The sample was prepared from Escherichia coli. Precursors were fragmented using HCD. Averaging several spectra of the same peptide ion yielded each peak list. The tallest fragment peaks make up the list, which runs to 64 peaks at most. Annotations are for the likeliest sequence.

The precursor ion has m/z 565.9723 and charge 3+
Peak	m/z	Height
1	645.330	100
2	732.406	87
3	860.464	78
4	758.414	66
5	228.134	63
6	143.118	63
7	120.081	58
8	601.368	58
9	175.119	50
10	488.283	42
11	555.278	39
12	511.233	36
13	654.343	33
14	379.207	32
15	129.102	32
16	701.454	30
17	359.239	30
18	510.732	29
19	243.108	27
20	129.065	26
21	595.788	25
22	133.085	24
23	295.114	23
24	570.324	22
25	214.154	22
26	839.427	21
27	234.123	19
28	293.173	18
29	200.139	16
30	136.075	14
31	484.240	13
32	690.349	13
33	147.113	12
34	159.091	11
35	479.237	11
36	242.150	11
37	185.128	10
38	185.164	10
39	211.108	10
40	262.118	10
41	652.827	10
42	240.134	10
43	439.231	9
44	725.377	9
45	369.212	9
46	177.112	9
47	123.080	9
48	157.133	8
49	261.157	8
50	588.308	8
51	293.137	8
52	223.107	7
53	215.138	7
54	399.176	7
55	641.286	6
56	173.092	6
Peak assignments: 147.113 (y1+), 588.308 (y5+), 645.330 (y6+), 758.414 (y7+), 369.212 (b4+), 484.240 (b5+), 555.278 (b6+), 654.343 (b7+), 725.377 (b8+), 839.427 (b9+), 129.102 (y1-H2O+), 228.134 (a3+), 242.150 (AVA internal), 243.108 (GNA internal)
Possible identities:
#1 PSAIDAVANVLGNAQQK: 0.99
PTMs: none; Elemental formula: C72H122N22O25; Share of listed intensity explained: 31%; Cleavages seen: 10 of 16; Species: Escherichia coli